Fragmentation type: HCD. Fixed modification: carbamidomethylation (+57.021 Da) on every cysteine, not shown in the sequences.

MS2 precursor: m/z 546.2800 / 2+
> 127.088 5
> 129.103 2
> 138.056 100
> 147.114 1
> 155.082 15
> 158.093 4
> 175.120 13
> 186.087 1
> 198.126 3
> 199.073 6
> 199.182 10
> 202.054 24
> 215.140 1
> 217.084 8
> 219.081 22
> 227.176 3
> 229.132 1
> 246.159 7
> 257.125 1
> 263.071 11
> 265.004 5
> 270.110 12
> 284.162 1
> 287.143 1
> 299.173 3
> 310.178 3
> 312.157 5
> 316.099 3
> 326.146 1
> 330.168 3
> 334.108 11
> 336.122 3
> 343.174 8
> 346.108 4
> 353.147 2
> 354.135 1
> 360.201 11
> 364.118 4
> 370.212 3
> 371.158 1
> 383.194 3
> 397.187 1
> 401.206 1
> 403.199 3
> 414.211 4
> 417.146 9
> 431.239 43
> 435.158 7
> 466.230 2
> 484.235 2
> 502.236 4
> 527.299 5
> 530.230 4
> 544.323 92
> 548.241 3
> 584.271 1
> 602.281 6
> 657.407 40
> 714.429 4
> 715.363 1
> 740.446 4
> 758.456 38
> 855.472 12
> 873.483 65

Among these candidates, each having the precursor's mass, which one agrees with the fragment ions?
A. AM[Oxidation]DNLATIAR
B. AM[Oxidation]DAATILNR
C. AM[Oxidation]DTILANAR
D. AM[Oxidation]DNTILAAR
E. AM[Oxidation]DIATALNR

AM[Oxidation]DTILANAR (C).

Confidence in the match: almost certain, 99%
Ions assigned: 175.120 = y(1) | 246.159 = y(2) | 360.201 = y(3) | 431.239 = y(4) | 544.323 = y(5) | 657.407 = y(6) | 758.456 = y(7) | 873.483 = y(8) | 219.081 = b(2) | 334.108 = b(3) | 435.158 = b(4) | 548.241 = b(5) | 158.093 = y(1)-NH3 | 229.132 = y(2)-NH3 | 343.174 = y(3)-NH3 | 414.211 = y(4)-NH3 | 527.299 = y(5)-NH3 | 740.446 = y(7)-H2O | 855.472 = y(8)-H2O | 155.082 = b(2)-CH4SO | 270.110 = b(3)-CH4SO | 316.099 = b(3)-H2O | 371.158 = b(4)-CH4SO | 417.146 = b(4)-H2O | 530.230 = b(5)-H2O | 186.087 = internal AN | 199.073 = internal DT-H2O | 199.182 = internal IL-CO | 215.140 = internal TI | 217.084 = internal DT | 227.176 = internal IL | 257.125 = internal ANA | 263.071 = internal M[Oxidation]D | 299.173 = internal LAN | 312.157 = internal DTI-H2O | 330.168 = internal DTI | 346.108 = internal M[Oxidation]DT-H2O | 364.118 = internal M[Oxidation]DT | 370.212 = internal LANA